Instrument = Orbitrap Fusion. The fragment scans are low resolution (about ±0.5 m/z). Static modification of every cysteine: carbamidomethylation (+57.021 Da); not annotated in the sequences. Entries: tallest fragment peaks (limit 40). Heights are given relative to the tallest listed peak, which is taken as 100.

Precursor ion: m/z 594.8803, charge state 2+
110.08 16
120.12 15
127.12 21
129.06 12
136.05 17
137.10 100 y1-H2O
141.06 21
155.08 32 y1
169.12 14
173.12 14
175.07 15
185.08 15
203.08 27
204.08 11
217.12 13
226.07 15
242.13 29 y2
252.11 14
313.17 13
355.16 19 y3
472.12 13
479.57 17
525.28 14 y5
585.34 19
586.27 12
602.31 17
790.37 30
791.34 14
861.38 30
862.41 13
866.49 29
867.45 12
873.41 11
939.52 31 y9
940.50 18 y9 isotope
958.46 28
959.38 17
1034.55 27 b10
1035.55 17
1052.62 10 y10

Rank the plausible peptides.
  K(+8)ITEAIGIISK(+8) (near certain, 99%)

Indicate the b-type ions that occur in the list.
b10.

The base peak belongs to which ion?
At m/z 137.10 the ion is y1-H2O, which denotes the last residue (K), charge 1+ after loss of water.